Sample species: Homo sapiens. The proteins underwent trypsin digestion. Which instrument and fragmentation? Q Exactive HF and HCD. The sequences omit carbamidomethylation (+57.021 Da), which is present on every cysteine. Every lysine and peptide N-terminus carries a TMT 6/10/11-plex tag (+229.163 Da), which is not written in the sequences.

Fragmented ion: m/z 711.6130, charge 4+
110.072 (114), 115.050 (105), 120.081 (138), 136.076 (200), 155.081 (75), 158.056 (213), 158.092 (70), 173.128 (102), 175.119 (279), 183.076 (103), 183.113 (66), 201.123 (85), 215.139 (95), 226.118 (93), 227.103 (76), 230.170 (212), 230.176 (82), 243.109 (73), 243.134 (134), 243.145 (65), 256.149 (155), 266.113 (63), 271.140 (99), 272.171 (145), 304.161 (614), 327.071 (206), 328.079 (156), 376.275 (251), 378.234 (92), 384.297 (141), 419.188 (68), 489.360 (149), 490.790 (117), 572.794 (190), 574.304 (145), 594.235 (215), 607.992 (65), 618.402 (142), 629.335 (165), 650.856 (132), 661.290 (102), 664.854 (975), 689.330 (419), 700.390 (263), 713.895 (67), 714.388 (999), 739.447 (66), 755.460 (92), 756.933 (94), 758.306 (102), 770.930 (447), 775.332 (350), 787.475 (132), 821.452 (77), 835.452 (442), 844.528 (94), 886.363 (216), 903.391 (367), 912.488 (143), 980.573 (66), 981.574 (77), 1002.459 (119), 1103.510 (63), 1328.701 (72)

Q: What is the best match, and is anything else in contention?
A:
* QTDDLRGEIAVLEATVQNNQDER (confidence 0.99)

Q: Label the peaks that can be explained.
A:
175.12  y1
304.16  y2
419.19  y3
661.29  y5
775.33  y6
903.39  y7
1002.46  y8
1103.51  y9
574.30  b3
689.33  b4
572.79  b8++
629.34  b9++
1328.70  b10
664.85  b10++
714.39  b11++
770.93  b12++
835.45  b13++
158.09  y1-NH3
758.31  y6-NH3
886.36  y7-NH3
912.49  b15-H2O++
173.13  internal TV-CO
183.11  internal TV-H2O
201.12  internal TV
215.14  internal EI-CO
243.11  internal QN
243.13  internal EI
230.17  whole tag

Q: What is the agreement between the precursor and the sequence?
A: The error is -1.1 ppm, given a calculated m/z of 711.6138.